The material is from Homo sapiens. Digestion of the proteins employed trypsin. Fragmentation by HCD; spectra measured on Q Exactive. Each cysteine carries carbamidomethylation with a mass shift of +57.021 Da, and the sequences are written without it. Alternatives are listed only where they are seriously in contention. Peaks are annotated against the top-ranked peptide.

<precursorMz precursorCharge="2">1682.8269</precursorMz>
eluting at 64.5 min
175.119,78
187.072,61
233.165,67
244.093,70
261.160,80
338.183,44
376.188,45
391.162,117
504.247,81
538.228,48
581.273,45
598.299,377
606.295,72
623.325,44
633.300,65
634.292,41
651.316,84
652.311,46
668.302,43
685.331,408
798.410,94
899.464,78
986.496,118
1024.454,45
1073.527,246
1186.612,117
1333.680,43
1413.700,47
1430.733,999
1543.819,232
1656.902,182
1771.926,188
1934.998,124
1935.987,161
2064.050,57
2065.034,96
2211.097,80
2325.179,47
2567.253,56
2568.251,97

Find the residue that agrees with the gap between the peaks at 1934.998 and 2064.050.
They sit 129.052 apart, and that matches glutamate (E) (residue mass 129.043).

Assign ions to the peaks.
1430.73  y(12)
685.33  y(5)
598.30  y(4)
1073.53  y(9)
1543.82  y(13)
1771.93  y(15)
1656.90  y(14)
1935.99  y(16) isotope
1935.00  y(16)
986.50  y(8)
1186.61  y(10)
391.16  internal FDQ
2568.25  b(22) isotope
798.41  y(6)
651.32  b(5)
504.25  b(4)
261.16  b(2)
2211.10  y(18)
899.46  y(7)
175.12  y(1)
244.09  internal DQ
233.17  a(2)
633.30  b(5)-H2O
187.07  internal GE
2064.05  y(17)
2567.25  b(22)
538.23  internal FDQF
1413.70  y(12)-NH3
581.27  y(4)-NH3
376.19  b(3)
338.18  y(2)
668.30  y(5)-NH3
1333.68  y(11)
634.29  b(5)-NH3

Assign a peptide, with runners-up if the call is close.
LFDQFFGEGLFEYDLLPFLSSTISPYYR
P(correct): 0.99
Could also be: none found

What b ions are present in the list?
b2, b3, b4, b5 and b22.